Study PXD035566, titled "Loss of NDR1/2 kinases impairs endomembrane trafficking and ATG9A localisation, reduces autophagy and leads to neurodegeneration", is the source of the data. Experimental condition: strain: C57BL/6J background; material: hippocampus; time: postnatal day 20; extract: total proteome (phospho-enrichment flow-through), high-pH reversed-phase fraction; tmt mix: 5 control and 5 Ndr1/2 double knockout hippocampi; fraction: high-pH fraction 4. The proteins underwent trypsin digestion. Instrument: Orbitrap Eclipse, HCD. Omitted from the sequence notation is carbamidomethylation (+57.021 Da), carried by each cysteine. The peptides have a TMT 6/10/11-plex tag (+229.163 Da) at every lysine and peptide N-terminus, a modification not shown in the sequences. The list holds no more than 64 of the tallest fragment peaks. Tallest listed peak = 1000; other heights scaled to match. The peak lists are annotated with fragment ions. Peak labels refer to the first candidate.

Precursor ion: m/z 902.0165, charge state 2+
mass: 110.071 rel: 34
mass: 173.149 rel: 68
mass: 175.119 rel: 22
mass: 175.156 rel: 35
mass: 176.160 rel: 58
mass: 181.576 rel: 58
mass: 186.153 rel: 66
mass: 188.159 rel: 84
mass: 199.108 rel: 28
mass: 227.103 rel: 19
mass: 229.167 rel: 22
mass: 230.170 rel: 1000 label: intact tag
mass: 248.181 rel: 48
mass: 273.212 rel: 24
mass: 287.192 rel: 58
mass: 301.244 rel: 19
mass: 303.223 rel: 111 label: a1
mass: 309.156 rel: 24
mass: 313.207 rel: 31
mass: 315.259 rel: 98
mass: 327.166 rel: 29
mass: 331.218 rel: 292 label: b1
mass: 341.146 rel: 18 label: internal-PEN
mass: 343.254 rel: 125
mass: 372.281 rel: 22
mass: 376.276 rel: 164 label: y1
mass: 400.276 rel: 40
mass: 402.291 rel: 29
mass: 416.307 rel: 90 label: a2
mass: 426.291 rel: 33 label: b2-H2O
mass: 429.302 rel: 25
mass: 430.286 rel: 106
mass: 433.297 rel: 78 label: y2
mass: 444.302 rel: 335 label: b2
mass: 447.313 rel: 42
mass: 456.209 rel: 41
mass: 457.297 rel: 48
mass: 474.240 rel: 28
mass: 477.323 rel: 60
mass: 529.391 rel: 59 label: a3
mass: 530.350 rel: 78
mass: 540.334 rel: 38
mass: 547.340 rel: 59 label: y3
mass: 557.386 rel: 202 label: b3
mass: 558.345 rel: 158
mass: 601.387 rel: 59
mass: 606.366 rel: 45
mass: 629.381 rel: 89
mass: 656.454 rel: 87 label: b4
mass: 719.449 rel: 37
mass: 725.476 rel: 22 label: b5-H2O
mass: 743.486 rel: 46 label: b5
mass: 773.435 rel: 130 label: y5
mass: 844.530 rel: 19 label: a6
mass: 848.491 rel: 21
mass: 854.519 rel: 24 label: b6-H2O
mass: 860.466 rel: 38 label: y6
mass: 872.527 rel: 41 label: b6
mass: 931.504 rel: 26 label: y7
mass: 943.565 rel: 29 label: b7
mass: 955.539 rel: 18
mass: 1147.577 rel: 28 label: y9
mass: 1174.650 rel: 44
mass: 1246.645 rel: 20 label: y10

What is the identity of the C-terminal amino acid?
K = lysine.

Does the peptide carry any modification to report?
The answer is no.

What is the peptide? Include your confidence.
TLIVSEASPENGK [99%]